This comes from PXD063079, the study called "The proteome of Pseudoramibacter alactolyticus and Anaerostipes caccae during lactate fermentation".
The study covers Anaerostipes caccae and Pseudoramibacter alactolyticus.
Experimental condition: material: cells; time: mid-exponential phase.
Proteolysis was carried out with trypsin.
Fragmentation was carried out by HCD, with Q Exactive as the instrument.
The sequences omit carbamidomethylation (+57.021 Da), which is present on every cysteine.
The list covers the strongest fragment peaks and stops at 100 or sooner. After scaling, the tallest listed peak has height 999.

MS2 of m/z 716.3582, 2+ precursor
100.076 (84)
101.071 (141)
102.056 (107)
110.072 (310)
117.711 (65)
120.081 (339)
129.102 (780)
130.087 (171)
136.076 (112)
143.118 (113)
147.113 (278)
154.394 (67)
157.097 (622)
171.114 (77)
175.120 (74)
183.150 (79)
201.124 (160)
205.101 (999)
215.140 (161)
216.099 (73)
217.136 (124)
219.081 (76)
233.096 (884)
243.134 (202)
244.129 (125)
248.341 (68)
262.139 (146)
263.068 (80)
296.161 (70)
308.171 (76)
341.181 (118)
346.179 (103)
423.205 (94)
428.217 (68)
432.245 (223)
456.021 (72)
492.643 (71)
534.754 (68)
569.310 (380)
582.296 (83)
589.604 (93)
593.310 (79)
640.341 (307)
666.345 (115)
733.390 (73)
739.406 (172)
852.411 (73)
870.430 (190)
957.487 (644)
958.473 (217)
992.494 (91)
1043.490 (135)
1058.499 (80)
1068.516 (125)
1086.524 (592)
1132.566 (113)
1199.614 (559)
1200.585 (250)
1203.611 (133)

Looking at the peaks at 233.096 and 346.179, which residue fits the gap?
gap=113.083; residue=leucine or isoleucine (L/I); residue mass=113.084

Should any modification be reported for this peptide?
Negative.

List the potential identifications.
TMLESMVAHGIDK
Confidence in the match: fairly confident

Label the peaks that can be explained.
147.113 is y1, 262.139 is y2, 432.245 is y4, 569.310 is y5, 640.341 is y6, 739.406 is y7, 957.487 is y9, 1086.524 is y10, 1199.614 is y11, 233.096 is b2, 346.179 is b3, 129.102 is y1-H2O, 130.087 is y1-NH3, 244.129 is y2-H2O, 1068.516 is y10-H2O, 534.754 is y10-H2O++, 205.101 is a2, 143.118 is int VA-CO, 171.114 is int VA, 215.140 is int LE-CO, 219.081 is int SM, 243.134 is int LE, 308.171 is int VAH, 102.056 is Imm-E, 110.072 is Imm-H

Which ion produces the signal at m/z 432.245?
m/z 432.245 is identified as y4, representing the last 4 residues (GIDK), charge 1+.

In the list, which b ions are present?
b2 and b3.